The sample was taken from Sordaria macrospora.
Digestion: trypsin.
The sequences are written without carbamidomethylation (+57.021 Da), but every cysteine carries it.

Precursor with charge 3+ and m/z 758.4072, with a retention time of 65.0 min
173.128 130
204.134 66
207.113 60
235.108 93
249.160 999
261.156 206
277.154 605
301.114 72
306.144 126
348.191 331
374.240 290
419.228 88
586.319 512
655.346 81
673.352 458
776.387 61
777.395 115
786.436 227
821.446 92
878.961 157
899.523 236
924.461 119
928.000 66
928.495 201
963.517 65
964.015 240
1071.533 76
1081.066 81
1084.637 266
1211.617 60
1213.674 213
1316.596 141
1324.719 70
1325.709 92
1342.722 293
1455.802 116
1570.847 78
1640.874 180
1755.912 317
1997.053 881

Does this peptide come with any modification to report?
Nope.

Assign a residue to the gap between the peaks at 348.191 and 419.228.
Gap of 71.037 observed, consistent with residue mass 71.037 for alanine (A).

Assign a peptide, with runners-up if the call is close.
IYAAVDANLEEGKLLSPDLGGK
Chance of being right: 0.99

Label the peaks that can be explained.
204.134,y2
261.156,y3
374.240,y4
586.319,y6
673.352,y7
786.436,y8
899.523,y9
1084.637,y11
1213.674,y12
1342.722,y13
1455.802,y14
1640.874,y16
1755.912,y17
928.000,y18 2+
963.517,y19 2+
1997.053,y20
277.154,b2
348.191,b3
419.228,b4
655.346,y7-H2O
1324.719,y13-H2O
249.160,a2
207.113,int(YA-CO)
235.108,int(YA)
301.114,int(DAN)
306.144,int(YAA)

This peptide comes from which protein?
homoisocitrate dehydrogenase (SMACR_00496, A0A8S9A0K1), residues 322 to 343.

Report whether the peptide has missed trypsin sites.
After K13; 1 in total.

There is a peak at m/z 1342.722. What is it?
The peak at m/z 1342.722 comes from y13, that is, the last 13 residues (EEGKLLSPDLGGK), charge 1+.

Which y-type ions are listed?
y2, y3, y4, y6, y7, y8, y9, y11, y12, y13, y14, y16, y17, y18, y19 and y20.